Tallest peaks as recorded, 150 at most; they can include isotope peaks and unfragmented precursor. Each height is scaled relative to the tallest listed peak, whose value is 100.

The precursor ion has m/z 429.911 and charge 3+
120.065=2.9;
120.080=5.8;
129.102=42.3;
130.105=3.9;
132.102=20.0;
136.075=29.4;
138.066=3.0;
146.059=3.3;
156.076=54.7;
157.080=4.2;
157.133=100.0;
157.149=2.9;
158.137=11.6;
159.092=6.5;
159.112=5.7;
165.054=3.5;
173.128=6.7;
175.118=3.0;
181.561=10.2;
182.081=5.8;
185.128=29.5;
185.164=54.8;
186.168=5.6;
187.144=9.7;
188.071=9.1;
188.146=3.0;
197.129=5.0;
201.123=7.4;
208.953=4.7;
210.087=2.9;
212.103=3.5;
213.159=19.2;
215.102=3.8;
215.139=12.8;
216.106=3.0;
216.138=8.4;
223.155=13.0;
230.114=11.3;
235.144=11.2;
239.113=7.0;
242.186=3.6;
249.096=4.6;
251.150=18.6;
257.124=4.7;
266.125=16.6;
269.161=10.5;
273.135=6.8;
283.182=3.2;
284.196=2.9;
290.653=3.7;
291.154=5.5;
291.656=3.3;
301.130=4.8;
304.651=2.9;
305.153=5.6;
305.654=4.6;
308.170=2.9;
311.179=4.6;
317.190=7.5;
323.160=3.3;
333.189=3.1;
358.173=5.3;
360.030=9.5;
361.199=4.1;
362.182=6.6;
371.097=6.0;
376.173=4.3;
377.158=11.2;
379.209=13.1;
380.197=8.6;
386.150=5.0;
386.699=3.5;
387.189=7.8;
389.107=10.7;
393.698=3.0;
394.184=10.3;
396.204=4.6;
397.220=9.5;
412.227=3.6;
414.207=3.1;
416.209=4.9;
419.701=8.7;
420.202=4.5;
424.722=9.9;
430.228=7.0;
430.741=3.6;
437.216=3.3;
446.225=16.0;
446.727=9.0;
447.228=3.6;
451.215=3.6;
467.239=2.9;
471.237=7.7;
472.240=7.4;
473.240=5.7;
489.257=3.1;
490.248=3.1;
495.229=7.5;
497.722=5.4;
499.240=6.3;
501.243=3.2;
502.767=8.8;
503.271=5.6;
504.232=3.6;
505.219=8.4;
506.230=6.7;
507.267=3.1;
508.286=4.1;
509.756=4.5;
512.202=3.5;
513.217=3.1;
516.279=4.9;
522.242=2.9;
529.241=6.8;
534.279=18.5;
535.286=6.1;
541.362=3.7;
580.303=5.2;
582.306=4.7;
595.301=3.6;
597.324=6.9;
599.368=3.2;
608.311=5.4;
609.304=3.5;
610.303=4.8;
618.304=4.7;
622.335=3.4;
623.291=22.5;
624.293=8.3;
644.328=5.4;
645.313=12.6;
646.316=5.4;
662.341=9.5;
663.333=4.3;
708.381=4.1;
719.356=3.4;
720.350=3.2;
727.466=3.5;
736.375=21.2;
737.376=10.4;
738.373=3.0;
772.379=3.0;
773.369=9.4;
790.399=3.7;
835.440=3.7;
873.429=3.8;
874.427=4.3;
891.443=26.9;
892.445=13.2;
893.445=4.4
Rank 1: AIVITQQHQIH
Estimated probability: 99%
Alternative assignments: nothing close
Chemical formula: C57H94N18O16
Calculated mass: 1286.7095 Da
Intensity explained: 37%
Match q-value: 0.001
Protein match: Nuclear receptor coactivator 5 (NCOA5, Q9HCD5)
Position in protein: 253-263
Observed mass: 1286.711 Da
Peptide ends: one end was not made by the enzyme
Assignments:
156.076: y1+
269.161: y2+
397.220: y3+
534.279: y4+
662.341: y5+
790.399: y6+
891.443: y7+
446.225: y7++
502.767: y8++
185.128: b2+
284.196: b3+
138.066: y1-H2O+
251.150: y2-H2O+
379.209: y3-H2O+
380.197: y3-NH3+
645.313: y5-NH3+
323.160: y5-NH3++
773.369: y6-NH3+
387.189: y6-NH3++
873.429: y7-H2O+
437.216: y7-H2O++
157.133: a2+
358.173: int. TQQ
394.184: int. QQH
495.229: int. TQQH
507.267: int. QHQI
522.242: int. QQHQ
157.080: y1+ isotope
158.137: a2+ isotope
446.727: y7++ isotope
447.228: y7++ 2nd isotope
503.271: y8++ isotope
535.286: y4+ isotope
646.316: y5-NH3+ isotope
892.445: y7+ isotope
893.445: y7+ 2nd isotope

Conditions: The sample derives from Homo sapiens. The proteins were cleaved with chymotrypsin. For these measurements the instrument was Orbitrap Eclipse and fragmentation was done by HCD.